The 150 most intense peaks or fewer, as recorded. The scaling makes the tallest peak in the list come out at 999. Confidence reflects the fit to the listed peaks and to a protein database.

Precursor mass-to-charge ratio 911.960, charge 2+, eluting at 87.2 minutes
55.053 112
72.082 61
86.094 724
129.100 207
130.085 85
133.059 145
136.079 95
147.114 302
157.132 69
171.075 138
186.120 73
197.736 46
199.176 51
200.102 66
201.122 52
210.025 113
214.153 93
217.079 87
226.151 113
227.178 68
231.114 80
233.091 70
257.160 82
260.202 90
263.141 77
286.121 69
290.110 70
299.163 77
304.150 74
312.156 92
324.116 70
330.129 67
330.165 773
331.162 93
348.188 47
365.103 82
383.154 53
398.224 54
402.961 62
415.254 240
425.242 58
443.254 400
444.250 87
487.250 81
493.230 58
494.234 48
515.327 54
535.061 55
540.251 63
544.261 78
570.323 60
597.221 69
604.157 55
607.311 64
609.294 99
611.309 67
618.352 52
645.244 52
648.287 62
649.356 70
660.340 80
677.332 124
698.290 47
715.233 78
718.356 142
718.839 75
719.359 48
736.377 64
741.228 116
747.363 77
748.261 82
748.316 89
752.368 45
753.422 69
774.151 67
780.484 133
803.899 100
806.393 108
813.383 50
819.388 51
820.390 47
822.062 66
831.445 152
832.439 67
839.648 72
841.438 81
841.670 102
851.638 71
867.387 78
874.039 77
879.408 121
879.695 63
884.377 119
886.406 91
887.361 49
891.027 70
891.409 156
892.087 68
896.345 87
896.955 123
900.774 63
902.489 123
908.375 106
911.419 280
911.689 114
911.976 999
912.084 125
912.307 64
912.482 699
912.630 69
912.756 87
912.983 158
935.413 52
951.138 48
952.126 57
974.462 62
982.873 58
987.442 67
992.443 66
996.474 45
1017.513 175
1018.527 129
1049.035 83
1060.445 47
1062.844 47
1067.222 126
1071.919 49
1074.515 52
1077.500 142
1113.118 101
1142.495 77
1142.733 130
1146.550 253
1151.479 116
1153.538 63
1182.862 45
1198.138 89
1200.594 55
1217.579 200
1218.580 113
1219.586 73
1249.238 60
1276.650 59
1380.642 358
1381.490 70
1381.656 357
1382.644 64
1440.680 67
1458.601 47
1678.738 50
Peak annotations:
147.114	y1 +K
260.202	y2 +I
718.356	y6
831.445	y7 +I
902.489	y8 +A
1017.513	y9 +D
1146.550	y10 +E
1217.579	y11 +A
609.294	y11^2+
1380.642	y12 +Y
747.363	y13^2+ +I
803.899	y14^2+ +L
217.079	b2 +TD
330.165	b3 +L
443.254	b4 +I
806.393	b7 +YAE
992.443	b9 +DA
130.085	y1-NH3
312.156	b3-H2O
425.242	b4-H2O
974.462	b9-H2O
415.254	a4
348.188	IYA internal
86.094	imm(L/I)
719.359	y6 M+1
1218.580	y11 M+1
1219.586	y11 M+2
1381.656	y12 M+1
Candidates:
1. TDLIYAEDAIDDDLIK [very strong]
Formula: C80H127N17O31
Calculated monoisotopic mass: 1821.8884 Da
Bonds covered: 11 of 15
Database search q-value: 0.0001
Stretches of unproven order: T1-D2, D11-L14

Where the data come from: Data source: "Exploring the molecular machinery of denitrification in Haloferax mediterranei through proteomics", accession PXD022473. The sample is from Haloferax mediterranei ATCC 33500. Proteolytic enzyme: trypsin. Fragmentation technique: CID.